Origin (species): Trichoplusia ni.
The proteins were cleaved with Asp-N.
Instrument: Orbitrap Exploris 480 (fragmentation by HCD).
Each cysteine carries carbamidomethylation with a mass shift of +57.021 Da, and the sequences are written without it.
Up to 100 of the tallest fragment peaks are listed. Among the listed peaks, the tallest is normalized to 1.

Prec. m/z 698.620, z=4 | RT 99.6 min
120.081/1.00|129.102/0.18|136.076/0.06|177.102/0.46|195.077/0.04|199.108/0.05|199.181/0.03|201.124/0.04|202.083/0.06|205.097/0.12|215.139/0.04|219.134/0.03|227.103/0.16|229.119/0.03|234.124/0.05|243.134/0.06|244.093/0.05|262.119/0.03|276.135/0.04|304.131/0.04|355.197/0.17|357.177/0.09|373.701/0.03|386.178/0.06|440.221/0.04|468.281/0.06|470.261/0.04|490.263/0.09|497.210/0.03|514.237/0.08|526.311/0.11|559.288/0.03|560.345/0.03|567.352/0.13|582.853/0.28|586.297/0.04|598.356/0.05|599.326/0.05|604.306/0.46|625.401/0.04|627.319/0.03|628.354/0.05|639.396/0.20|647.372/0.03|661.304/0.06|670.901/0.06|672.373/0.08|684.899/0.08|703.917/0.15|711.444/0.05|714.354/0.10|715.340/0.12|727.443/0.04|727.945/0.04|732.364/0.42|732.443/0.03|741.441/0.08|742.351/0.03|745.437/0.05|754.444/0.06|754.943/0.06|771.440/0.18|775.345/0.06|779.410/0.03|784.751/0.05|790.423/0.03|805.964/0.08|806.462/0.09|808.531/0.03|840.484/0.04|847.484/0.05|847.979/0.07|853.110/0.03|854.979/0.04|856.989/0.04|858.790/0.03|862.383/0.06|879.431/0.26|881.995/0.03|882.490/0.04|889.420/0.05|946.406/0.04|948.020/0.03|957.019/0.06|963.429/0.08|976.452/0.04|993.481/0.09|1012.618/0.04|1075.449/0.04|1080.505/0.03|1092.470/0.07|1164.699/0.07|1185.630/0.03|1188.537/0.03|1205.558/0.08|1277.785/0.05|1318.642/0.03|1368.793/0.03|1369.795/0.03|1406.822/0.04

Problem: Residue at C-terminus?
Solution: S = serine.

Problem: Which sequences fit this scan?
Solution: GFPEKIVKLNELLETSNFQNRDLS - very strong

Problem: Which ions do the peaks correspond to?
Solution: 120.081 immonium F; 177.102 a2; 199.108 internal PE-CO; 201.124 y2-H2O; 202.083 internal SN; 205.097 b2; 215.139 internal EL-CO; 219.134 y2; 227.103 internal PE; 229.119 internal DL; 234.124 internal NF-CO; 243.134 internal EL; 244.093 internal NE; 262.119 internal NF; 276.135 internal FQ; 355.197 internal PEK; 357.177 internal LNE; 386.178 internal NRD; 440.221 y7 2+; 468.281 internal PEKI; 470.261 internal LNEL; 490.263 y4; 514.237 internal QNRD; 559.288 b5; 567.352 internal PEKIV; 586.297 y5-H2O; 604.306 y5; 628.354 b11 2+; 672.373 b6; 684.899 b12 2+; 714.354 y6-H2O; 715.340 y6-NH3; 732.364 y6; 732.443 b13-H2O 2+; 741.441 b13 2+; 771.440 b7; 805.964 b14 2+; 806.462 b14 2+ M+1; 847.484 b15-H2O 2+; 847.979 b15-NH3 2+; 879.431 y7; 948.020 b17-H2O 2+; 957.019 b17 2+; 976.452 y8-NH3; 993.481 y8; 1012.618 b9; 1080.505 y9; 1368.793 b12; 1369.795 b12 M+1

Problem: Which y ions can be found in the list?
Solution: y2, y4, y5, y6, y7, y8 and y9.

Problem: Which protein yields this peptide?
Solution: Proteasome activator complex subunit 3 isoform X1 (LOC113498463, A0A7E5W0X8), residues 32 to 55.

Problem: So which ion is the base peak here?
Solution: The peak at m/z 120.081 comes from immonium F, that is, the immonium ion of phenylalanine.